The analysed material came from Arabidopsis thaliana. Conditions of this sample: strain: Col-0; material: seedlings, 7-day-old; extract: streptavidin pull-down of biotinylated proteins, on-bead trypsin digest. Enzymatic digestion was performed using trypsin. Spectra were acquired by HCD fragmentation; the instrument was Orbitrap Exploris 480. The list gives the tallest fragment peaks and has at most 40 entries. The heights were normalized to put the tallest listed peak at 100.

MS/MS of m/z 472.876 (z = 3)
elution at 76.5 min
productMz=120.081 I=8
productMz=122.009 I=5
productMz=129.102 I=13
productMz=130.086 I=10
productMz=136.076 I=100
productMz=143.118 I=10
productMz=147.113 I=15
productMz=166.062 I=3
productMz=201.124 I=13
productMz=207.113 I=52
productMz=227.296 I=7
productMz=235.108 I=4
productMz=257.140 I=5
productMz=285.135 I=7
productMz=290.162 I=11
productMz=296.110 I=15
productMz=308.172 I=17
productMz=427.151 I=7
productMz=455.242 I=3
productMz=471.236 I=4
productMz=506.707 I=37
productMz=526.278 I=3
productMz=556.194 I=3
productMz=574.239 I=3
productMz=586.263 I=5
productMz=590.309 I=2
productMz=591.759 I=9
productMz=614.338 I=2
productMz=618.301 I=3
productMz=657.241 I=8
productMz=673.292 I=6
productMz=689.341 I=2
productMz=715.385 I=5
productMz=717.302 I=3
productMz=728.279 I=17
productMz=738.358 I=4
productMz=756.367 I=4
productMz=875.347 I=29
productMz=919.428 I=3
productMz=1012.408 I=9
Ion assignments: [(120.081, "Imm-F"), (129.102, "y1-H2O"), (130.086, "y1-NH3"), (136.076, "Imm-Y"), (147.113, "y1"), (207.113, "a2"), (235.108, "b2"), (257.140, "HF-CO internal"), (285.135, "HF internal"), (296.110, "y2"), (308.172, "GIH internal"), (427.151, "y3"), (455.242, "GIHF internal"), (471.236, "YGIH internal"), (506.707, "y8++"), (556.194, "y4"), (591.759, "y10++"), (657.241, "y5"), (673.292, "y11++"), (689.341, "b6"), (728.279, "y6"), (875.347, "y7"), (1012.408, "y8")]
Candidate: AYGIHFATEMC(+45.99)K - 0.99
Modifications: methylthio (MMTS) blocking on C11; Chemical formula: C62H93N15O17S3; Calculated monoisotopic mass: 1415.6036 Da; Share of listed intensity explained: 82%; Bond coverage: 10 of 11; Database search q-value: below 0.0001; Precursor neutral mass: 1415.606 Da; Order taken from the database: G3-I4